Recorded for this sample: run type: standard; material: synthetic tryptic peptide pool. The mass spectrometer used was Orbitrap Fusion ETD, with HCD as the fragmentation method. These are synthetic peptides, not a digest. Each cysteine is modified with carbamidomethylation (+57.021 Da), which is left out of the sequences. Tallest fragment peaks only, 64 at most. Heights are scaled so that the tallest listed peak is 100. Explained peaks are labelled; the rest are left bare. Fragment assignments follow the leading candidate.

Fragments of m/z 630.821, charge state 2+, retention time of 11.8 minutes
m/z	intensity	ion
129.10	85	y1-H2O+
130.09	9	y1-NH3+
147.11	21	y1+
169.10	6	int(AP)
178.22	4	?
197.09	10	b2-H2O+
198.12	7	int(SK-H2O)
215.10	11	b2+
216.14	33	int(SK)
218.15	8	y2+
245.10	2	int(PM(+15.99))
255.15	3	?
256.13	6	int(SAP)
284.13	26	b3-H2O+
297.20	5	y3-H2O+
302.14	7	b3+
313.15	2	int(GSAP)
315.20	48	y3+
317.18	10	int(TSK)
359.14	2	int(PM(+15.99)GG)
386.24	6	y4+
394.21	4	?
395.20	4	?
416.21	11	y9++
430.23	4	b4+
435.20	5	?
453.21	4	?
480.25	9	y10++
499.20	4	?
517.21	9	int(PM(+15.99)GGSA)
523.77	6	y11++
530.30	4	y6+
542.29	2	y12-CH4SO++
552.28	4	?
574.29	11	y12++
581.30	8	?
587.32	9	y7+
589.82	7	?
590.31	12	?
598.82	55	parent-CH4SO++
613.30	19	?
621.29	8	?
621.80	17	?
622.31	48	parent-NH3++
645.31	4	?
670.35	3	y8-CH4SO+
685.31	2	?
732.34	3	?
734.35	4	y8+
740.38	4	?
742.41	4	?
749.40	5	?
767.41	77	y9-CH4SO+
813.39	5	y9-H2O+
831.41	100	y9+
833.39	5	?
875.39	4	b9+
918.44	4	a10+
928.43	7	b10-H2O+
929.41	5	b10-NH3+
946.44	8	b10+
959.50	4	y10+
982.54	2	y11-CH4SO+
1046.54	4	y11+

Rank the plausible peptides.
(+42.01)-ATSKPM(+15.99)GGSAPAK, 0.85